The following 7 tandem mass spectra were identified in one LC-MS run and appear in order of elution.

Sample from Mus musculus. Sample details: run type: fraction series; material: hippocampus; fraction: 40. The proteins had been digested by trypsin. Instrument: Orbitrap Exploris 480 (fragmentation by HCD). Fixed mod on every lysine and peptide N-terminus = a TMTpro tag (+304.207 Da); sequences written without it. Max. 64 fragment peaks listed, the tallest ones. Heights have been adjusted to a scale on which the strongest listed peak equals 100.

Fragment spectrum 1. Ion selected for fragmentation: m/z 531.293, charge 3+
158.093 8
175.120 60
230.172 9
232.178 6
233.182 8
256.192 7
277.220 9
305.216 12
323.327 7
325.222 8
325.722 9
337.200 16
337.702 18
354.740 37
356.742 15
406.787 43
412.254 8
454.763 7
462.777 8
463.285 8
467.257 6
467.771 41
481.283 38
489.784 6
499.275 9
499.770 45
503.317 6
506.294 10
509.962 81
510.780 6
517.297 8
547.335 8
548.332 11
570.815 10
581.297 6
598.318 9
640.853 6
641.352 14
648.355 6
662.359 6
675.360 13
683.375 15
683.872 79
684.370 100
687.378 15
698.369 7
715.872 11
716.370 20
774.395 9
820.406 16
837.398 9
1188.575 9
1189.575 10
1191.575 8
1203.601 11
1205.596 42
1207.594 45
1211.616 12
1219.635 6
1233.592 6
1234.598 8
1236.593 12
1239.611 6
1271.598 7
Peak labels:
158.093 y1-NH3
175.120 y1
305.216 tag ion
354.740 y3++
412.254 y4++
462.777 y5++
506.294 y6++
509.962 prec-CH4SO+++
517.297 b2-CH4SO
570.815 y7++
581.297 b2
820.406 b5-CH4SO
First choice: M[+15.9949]ESTDTKR
ID confidence: 0.90

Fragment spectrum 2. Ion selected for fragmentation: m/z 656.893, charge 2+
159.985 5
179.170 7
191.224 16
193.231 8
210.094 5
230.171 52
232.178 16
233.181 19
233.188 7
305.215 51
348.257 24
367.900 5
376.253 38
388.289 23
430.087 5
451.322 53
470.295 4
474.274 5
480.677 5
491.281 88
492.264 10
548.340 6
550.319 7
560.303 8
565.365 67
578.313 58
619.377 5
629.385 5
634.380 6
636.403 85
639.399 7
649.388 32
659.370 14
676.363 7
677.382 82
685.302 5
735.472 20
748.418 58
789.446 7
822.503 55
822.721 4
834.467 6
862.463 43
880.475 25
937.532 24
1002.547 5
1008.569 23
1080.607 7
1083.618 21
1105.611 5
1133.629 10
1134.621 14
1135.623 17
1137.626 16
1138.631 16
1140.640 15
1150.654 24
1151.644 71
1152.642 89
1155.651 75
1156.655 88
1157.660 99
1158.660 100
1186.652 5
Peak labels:
305.215 tag ion
348.257 a1
376.253 b1
451.322 y1
491.281 b2
548.340 y2-NH3
550.319 a3
560.303 b3-H2O
565.365 y2
578.313 b3
619.377 y3-NH3
636.403 y3
649.388 a4
659.370 b4-H2O
677.382 b4
735.472 y4
748.418 b5
822.503 y5
834.467 a6
862.463 b6
937.532 y6
First choice: ADSVANK
ID confidence: 0.99

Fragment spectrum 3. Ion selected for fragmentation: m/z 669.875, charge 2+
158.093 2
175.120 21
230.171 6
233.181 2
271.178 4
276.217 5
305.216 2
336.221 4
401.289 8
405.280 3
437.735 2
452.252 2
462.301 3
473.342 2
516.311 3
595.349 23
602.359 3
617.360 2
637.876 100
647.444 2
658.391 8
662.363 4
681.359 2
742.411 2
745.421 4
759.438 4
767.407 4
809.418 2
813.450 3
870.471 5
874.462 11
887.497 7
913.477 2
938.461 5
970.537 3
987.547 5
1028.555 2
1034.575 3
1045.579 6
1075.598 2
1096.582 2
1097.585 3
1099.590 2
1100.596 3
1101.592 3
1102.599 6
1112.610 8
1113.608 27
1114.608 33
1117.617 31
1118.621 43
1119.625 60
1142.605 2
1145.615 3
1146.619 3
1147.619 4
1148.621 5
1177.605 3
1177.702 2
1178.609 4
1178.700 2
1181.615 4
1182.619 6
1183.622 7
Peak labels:
158.093 y1-NH3
175.120 y1
271.178 y2-NH3
305.216 tag ion
401.289 y3
452.252 b1
516.311 b2-CH4SO
617.360 b3-CH4SO
637.876 prec-CH4SO++
658.391 y5
681.359 b3
742.411 y6-NH3
745.421 b4-CH4SO
759.438 y6
809.418 b4
870.471 y7-NH3
874.462 b5-CH4SO
887.497 y7
938.461 b5
987.547 b6-CH4SO
1146.619 b7-H2O
1147.619 b7-H2O M+1
1148.621 b7-H2O M+2
First choice: M[+15.9949]QTQEILR
ID confidence: 0.90

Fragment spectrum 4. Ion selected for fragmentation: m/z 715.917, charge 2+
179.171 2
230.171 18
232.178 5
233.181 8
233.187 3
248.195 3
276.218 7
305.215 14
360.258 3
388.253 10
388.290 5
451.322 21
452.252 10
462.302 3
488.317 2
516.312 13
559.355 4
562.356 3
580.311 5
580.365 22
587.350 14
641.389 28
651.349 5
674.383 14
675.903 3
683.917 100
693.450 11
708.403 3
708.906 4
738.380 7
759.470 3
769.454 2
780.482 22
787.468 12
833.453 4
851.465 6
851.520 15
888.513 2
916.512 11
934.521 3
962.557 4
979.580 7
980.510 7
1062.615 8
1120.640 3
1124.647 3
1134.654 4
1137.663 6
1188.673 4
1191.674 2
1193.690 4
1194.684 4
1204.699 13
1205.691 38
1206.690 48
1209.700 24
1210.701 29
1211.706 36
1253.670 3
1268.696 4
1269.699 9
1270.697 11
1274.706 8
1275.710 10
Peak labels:
305.215 tag ion
451.322 y1
452.252 b1
516.312 b2-CH4SO
562.356 y2-H2O
580.311 b2
580.365 y2
587.350 b3-CH4SO
651.349 b3
674.383 b4-CH4SO
683.917 prec-CH4SO++
693.450 y3
738.380 b4
780.482 y4
787.468 b5-CH4SO
833.453 b5-H2O
851.465 b5
851.520 y5
916.512 b6-CH4SO
962.557 y6-NH3
979.580 y6
980.510 b6
First choice: M[+15.9949]QASIEK
ID confidence: 0.99

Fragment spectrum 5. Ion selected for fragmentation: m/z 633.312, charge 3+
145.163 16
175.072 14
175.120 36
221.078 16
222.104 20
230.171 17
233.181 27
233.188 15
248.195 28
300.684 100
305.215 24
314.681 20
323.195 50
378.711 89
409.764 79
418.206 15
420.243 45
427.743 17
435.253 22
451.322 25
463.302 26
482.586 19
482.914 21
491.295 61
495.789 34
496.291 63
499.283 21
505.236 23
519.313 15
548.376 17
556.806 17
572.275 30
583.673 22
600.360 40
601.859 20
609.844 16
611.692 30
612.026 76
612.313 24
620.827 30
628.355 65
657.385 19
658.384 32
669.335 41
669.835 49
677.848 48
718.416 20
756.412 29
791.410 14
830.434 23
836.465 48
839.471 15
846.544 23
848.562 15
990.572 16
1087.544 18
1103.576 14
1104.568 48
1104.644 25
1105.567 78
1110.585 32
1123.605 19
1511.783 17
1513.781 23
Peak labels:
221.078 y2
305.215 tag ion
314.681 b2++
378.711 b3++
435.253 b4++
463.302 a1
491.295 b1
499.283 b5++
600.360 a2
612.313 b7-NH3++
620.827 b7++
628.355 b2
669.335 b8-NH3++
669.835 b8-NH3++ M+1
677.848 b8++
756.412 b3
First choice: WHQLQNENHVSSD
ID confidence: 0.99

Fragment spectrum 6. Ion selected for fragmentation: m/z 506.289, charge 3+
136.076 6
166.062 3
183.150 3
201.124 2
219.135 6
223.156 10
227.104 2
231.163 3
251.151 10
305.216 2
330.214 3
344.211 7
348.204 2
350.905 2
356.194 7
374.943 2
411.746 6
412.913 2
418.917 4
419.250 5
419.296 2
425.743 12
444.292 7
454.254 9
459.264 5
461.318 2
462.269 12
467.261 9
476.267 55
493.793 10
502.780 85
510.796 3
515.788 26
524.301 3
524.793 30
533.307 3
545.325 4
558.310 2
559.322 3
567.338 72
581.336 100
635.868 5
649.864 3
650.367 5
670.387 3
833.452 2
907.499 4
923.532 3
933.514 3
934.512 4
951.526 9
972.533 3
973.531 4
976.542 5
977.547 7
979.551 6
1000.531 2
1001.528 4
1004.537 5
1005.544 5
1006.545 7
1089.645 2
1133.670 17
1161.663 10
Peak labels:
136.076 imm. Y
201.124 y2-H2O
219.135 y2
223.156 internal IH-CO
227.104 internal PE
231.163 b1++
251.151 internal IH
305.216 tag ion
344.211 b3++
348.204 internal PIH
356.194 y3
425.743 b4++
461.318 b1
467.261 b5-H2O++
476.267 b5++
515.788 b6-H2O++
524.793 b6++
581.336 b7++
649.864 b8++
650.367 b8++ M+1
670.387 b3-NH3
833.452 b4-NH3
923.532 a5
933.514 b5-H2O
951.526 b5
1133.670 a7
1161.663 b7
First choice: RPEYTPIHLS
ID confidence: 0.99

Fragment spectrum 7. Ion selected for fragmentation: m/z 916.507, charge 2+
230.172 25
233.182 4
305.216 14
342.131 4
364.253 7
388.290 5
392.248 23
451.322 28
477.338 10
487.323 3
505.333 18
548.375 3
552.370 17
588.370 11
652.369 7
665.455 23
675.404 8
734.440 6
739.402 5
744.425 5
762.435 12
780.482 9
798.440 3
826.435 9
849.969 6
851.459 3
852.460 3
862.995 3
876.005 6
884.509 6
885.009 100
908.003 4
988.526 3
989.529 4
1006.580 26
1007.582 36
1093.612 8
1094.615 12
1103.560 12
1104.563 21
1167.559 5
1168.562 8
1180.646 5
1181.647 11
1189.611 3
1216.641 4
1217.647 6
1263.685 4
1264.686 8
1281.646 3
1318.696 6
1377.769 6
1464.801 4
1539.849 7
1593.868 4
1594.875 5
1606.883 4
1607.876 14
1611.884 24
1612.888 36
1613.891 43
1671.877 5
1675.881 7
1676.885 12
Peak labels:
305.216 tag ion
342.131 internal PED
364.253 a1
392.248 b1
451.322 y1
477.338 a2
487.323 b2-H2O
505.333 b2
552.370 y2
588.370 b3-CH4SO
652.369 b3
665.455 y3
675.404 b4-CH4SO
739.402 b4
762.435 b5-CH4SO
780.482 y4
798.440 a5
826.435 b5
884.509 prec-CH4SO++
988.526 b7-CH4SO
989.529 b7-CH4SO M+1
1006.580 y6
1093.612 y7
1103.560 b8-CH4SO
1167.559 b8
1180.646 y8
1216.641 b9-CH4SO
1263.685 y9-CH4SO
First choice: SLM[+15.9949]SSPEDLTK
ID confidence: 0.99